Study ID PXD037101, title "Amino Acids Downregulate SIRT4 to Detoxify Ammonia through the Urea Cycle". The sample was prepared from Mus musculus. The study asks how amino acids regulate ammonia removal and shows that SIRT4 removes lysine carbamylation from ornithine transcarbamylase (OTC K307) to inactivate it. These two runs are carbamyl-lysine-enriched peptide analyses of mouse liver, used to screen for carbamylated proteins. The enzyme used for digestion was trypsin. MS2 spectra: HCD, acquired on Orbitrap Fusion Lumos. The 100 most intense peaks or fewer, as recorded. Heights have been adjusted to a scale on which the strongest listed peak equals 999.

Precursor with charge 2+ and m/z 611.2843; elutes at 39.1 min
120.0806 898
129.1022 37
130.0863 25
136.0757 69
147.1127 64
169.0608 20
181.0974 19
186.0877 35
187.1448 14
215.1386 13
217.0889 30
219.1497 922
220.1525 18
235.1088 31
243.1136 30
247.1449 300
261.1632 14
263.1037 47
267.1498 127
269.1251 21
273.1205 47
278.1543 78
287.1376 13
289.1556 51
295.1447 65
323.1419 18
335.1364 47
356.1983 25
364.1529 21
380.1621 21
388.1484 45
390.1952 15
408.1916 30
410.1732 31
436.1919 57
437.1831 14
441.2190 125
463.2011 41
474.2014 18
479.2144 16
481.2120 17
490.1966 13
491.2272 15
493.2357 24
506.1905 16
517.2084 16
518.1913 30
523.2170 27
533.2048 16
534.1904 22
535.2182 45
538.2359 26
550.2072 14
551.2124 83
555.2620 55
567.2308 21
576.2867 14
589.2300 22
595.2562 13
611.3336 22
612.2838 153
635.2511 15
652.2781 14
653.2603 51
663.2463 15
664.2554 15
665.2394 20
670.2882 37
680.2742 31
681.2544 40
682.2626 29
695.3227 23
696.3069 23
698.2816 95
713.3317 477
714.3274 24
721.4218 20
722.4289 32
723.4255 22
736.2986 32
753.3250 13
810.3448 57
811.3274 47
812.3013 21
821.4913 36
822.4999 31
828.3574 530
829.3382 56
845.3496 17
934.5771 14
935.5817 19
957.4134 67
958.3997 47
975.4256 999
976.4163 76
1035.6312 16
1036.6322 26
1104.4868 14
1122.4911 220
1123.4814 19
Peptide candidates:
1) VFFDTGNYMK (prob. 0.99)
Mods: none
Formula: C57H80N12O16S
Mass error: +0.4 ppm
Explained intensity: 75%
Cleavages seen: 8 of 9
Source protein: UDP-glucuronosyltransferase (Ugt1a5, B2RT14)
Protein positions: 94-103
Neutral mass: 1220.554 Da
Assignments: y1+ = 147.1127 | y2+ = 278.1543 | y3+ = 441.2190 | y4+ = 555.2620 | y6+ = 713.3317 | y7+ = 828.3574 | y8+ = 975.4256 | y9+ = 1122.4911 | b2+ = 247.1449 | y1-H2O+ = 129.1022 | y1-NH3+ = 130.0863 | y4-NH3+ = 538.2359 | y5-NH3+ = 595.2562 | y6-H2O+ = 695.3227 | y6-NH3+ = 696.3069 | y7-H2O+ = 810.3448 | y7-NH3+ = 811.3274 | y8-H2O+ = 957.4134 | y8-NH3+ = 958.3997 | y8-H2O++ = 479.2144 | y9-H2O+ = 1104.4868 | b4-H2O+ = 491.2272 | a2+ = 219.1497 | FD-CO internal = 235.1088 | FD internal = 263.1037 | FF-CO internal = 267.1498 | TGN internal = 273.1205 | FF internal = 295.1447 | GNY internal = 335.1364 | FDT internal = 364.1529 | DTGN internal = 388.1484 | FFD internal = 410.1732 | Imm-F = 120.0806 | Imm-Y = 136.0757 | a2+ iso1 = 220.1525